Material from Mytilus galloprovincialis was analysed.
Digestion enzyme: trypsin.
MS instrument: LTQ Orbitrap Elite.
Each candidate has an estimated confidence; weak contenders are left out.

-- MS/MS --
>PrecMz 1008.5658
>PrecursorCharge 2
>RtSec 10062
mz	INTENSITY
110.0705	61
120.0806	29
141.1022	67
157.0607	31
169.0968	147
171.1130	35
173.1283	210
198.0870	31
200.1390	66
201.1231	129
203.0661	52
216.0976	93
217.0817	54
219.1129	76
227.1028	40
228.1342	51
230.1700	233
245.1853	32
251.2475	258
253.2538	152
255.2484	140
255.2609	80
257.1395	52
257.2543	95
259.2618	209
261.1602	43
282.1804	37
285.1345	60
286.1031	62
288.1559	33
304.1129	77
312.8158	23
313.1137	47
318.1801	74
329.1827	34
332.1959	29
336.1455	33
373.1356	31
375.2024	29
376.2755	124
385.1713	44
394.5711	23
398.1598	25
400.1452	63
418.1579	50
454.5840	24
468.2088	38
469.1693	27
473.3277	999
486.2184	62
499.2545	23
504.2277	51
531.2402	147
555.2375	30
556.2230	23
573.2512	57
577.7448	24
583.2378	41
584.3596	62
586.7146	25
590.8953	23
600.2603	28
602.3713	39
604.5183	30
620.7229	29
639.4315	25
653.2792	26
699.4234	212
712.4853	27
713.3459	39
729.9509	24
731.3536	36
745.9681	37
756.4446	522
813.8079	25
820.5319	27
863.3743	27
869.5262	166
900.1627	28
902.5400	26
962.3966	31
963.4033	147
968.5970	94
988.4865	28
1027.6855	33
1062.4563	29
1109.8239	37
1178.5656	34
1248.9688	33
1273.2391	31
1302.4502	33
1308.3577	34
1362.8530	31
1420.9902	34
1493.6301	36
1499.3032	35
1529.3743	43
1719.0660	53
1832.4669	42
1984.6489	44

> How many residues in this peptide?
The peptide has 17 residues.

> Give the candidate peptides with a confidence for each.
SISDTNIFAVVIGPEPK(tmt)
Match probability: 99%

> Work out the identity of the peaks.
473.3277 y2
756.4446 y5
230.1700 intact tag
699.4234 y4
173.1283 a2
869.5262 y6
201.1231 b2
376.2755 y1
968.5970 y7
304.1129 SDT internal
318.1801 FAV internal
584.3596 y3-H2O
286.1031 SDT-H2O internal
486.2184 b5-H2O
504.2277 b5
418.1579 SDTN internal
385.1713 b4-H2O
602.3713 y3
713.3459 b7-H2O
731.3536 b7
329.1827 TNI internal
288.1559 b3
375.2024 NIF internal
120.0806 imm. F
332.1959 IFA internal
600.2603 b6-H2O